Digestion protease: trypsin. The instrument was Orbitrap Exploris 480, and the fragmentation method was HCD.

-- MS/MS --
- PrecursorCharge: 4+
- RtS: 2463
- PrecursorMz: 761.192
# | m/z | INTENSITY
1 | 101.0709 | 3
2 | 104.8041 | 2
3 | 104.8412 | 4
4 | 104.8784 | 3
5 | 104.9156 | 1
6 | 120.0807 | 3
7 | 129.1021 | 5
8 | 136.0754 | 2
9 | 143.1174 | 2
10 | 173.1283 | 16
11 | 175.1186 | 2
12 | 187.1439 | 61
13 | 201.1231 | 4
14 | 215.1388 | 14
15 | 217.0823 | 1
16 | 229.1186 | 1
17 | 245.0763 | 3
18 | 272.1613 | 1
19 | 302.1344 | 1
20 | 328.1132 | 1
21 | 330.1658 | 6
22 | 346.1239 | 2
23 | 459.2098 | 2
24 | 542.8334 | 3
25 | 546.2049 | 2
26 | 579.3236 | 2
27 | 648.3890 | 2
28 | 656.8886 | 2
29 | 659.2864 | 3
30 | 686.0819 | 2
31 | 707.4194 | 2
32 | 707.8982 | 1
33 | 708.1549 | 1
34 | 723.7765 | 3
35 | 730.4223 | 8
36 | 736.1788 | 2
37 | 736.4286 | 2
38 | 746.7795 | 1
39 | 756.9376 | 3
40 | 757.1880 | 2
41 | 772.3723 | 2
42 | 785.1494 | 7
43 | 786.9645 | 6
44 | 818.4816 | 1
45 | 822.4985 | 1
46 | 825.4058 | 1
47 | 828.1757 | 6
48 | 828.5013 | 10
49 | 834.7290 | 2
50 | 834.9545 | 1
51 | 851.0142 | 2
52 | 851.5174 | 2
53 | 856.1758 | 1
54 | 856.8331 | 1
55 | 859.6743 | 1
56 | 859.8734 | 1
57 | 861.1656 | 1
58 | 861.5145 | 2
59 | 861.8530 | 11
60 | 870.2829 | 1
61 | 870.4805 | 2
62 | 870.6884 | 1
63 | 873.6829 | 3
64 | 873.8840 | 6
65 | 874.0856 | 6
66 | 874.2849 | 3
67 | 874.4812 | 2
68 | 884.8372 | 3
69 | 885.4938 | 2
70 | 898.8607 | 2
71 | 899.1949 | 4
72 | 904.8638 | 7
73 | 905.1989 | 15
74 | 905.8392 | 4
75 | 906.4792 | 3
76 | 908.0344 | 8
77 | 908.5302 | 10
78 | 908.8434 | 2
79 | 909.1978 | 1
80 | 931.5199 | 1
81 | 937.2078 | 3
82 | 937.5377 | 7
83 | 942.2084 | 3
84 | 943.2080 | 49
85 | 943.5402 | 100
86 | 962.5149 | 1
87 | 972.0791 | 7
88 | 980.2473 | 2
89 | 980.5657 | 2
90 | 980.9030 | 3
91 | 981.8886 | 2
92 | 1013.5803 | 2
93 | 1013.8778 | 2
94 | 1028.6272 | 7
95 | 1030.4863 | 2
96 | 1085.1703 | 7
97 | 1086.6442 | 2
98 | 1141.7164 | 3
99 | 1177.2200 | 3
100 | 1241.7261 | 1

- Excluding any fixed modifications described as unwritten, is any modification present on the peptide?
  No, none to report.

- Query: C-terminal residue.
  That is arginine (R).

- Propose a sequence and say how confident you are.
  TLDETEALLLKNKIFIDRLQGVGVISR
Match confidence: 99%

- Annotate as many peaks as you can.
  * 175.1186 = y1
* 542.8334 = y10 2+
* 656.8886 = y12 2+
* 730.4223 = y13 2+
* 786.9645 = y14 2+
* 851.0142 = y15 2+
* 908.0344 = y16 2+
* 972.0791 = y17 2+
* 648.3890 = y17 3+
* 1028.6272 = y18 2+
* 686.0819 = y18 3+
* 1085.1703 = y19 2+
* 723.7765 = y19 3+
* 1141.7164 = y20 2+
* 1177.2200 = y21 2+
* 785.1494 = y21 3+
* 828.1757 = y22 3+
* 861.8530 = y23 3+
* 904.8638 = y24 3+
* 943.2080 = y25 3+
* 980.9030 = y26 3+
* 215.1388 = b2
* 330.1658 = b3
* 459.2098 = b4
* 187.1439 = a2
* 756.9376 = prec-NH3 4+
* 173.1283 = int IS-CO
* 201.1231 = int IS
* 217.0823 = int DE-CO
* 229.1186 = int LD
* 245.0763 = int DE
* 302.1344 = int TEA
* 328.1132 = int DET-H2O
* 346.1239 = int DET
* 101.0709 = immonium Q
* 120.0807 = immonium F
* 757.1880 = prec-NH3 4+ 13C
* 851.5174 = y15 2+ 13C
* 905.1989 = y24 3+ 13C
* 908.5302 = y16 2+ 13C
* 943.5402 = y25 3+ 13C

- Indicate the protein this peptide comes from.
  NADH-quinone oxidoreductase subunit D (nuoD, B2ULZ0), residues 205 to 231.

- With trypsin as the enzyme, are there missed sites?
  The sequence shows 3: after K11, K13 and R18.

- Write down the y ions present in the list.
  y1, y10, y12, y13, y14, y15, y16, y17, y18, y19, y20, y21, y22, y23, y24, y25 and y26.